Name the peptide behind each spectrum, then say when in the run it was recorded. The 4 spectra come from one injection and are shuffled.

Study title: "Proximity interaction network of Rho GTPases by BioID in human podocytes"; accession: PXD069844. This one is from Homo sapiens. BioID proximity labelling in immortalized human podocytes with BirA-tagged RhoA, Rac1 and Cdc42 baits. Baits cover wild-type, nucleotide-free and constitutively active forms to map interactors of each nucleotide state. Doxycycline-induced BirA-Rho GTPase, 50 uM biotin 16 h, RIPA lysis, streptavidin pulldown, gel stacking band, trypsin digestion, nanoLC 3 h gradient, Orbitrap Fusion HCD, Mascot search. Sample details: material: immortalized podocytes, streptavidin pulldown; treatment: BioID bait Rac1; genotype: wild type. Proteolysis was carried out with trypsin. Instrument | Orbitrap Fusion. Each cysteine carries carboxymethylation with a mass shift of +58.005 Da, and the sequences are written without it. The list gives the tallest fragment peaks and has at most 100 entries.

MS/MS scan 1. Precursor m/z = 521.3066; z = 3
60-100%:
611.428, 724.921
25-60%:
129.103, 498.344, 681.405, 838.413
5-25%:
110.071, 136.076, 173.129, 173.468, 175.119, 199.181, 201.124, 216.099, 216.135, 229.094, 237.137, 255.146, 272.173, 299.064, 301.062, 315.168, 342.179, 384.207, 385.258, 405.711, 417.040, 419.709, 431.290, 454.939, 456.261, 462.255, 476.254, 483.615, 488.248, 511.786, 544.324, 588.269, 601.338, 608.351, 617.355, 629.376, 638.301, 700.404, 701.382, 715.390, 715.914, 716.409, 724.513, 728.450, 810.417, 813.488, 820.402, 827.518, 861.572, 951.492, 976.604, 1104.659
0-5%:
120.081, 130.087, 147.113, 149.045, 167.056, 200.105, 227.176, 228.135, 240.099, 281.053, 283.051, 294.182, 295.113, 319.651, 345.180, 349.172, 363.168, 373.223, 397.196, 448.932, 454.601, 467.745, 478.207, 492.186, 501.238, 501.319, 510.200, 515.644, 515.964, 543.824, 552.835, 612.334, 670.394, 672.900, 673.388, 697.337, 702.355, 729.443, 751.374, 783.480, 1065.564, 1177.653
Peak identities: 175.119: y1 +R, 272.173: y2 +P, 385.258: y3 +I, 498.344: y4 +I, 611.428: y5 +I, 724.513: y6 +I, 861.572: y7 +H, 431.290: y7²⁺, 976.604: y8 +D, 1104.659: y9 +Q, 552.835: y9²⁺, 617.355: y10²⁺ +E, 681.405: y11²⁺ +K, 454.601: y11³⁺, 724.921: y12²⁺ +S, 483.615: y12³⁺, 201.124: b2 +IS, 838.413: b7, 419.709: b7²⁺, 951.492: b8 +I, 476.254: b8²⁺, 255.146: y2-NH3, 543.824: y9-H2O²⁺, 544.324: y9-NH3²⁺, 608.351: y10-H2O²⁺, 715.914: y12-H2O²⁺, 716.409: y12-NH3²⁺, 820.402: b7-H2O, 173.129: a2, 810.417: a7, 199.181: int II-CO, 216.135: int SK, 227.176: int II, 345.180: int SKE, 510.200: int EQDH, 110.071: immonium H
ID: ISKEQDHIIIIPR
Est. probability: 99%
Other contenders: -
RT (min): 66.0

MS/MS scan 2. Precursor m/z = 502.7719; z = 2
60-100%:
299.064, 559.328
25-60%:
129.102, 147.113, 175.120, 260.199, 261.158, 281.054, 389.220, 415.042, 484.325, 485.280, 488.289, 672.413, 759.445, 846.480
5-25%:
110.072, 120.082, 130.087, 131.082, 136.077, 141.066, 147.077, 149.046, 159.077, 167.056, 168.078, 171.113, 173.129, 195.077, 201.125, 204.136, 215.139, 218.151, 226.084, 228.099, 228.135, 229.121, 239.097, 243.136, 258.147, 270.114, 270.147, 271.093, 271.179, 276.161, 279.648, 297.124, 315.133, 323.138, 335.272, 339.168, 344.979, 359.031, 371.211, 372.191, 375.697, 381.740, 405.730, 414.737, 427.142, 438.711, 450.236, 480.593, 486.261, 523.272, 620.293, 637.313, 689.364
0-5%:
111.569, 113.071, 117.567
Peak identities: 147.113: y1 +K, 204.136: y2 +G, 261.158: y3 +G, 389.220: y4 +Q, 488.289: y5 +V, 559.328: y6 +A, 672.413: y7 +L, 759.445: y8 +S, 846.480: y9 +S, 159.077: b2 +AS, 129.102: y1-H2O, 130.087: y1-NH3, 371.211: y4-H2O, 372.191: y4-NH3, 414.737: y9-H2O²⁺, 141.066: b2-H2O, 228.099: b3-H2O, 315.133: b4-H2O, 131.082: a2
ID: ASSSLAVQGGK
Est. probability: 99%
Other contenders: -
RT (min): 33.0

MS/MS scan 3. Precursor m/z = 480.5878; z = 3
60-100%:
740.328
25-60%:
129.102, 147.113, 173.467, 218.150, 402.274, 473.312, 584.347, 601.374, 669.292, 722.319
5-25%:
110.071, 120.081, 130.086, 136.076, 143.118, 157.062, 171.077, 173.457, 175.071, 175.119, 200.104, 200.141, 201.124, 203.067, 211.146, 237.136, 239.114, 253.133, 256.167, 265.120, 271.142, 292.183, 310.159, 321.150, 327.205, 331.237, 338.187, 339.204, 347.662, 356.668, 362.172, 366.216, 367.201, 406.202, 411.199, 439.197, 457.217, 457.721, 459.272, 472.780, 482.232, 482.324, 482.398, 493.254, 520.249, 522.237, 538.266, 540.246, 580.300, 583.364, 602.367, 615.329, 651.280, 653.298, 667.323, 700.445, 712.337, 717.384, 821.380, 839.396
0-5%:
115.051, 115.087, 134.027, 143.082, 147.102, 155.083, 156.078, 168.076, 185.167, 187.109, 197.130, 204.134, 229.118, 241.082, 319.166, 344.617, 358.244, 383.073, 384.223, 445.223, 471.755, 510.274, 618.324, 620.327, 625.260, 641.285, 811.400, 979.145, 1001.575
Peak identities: 147.113: y1 +K, 218.150: y2 +A, 331.237: y3 +L, 402.274: y4 +A, 473.312: y5 +A, 601.374: y6 +Q, 700.445: y7 +V, 1001.575: y10 +TEA, 203.067: b2 +SD, 439.197: b4 +VH, 540.246: b5 +T, 669.292: b6 +E, 740.328: b7 +A, 839.396: b8 +V, 129.102: y1-H2O, 130.086: y1-NH3, 200.141: y2-H2O, 201.124: y2-NH3, 584.347: y6-NH3, 522.237: b5-H2O, 651.280: b6-H2O, 722.319: b7-H2O, 821.380: b8-H2O, 411.199: b8-H2O²⁺, 175.071: a2, 811.400: a8, 115.087: int AA-CO, 143.082: int AA, 200.104: int QA, 237.136: int VH, 239.114: int HT, 256.167: int AAL, 271.142: int QAA, 327.205: int AALA, 338.187: int VHT, 110.071: immonium H
ID: SDVHTEAVQAALAK
Est. probability: 99%
Other contenders: -
RT (min): 61.5

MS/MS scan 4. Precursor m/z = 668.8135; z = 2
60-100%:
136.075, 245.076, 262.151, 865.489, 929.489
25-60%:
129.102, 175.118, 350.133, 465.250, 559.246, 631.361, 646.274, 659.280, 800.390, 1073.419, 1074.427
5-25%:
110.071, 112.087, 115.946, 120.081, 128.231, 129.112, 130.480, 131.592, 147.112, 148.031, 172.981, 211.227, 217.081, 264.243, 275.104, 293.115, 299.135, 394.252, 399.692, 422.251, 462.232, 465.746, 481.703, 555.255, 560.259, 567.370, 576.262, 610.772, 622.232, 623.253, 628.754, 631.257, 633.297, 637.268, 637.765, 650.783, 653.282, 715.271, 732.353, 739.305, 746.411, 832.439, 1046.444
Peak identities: 175.118: y1 +R, 631.361: y5, 832.439: y7 +SN, 929.489: y8 +P, 465.250: y8²⁺, 245.076: b2 +DE, 865.489: y8-CH4SO, 217.081: a2, 299.135: int PSN, 112.087: immonium R-NH3, 136.075: immonium Y
ID: DEYPSNPM(ox)VLR
Est. probability: 99%
Other contenders: -
RT (min): 74.0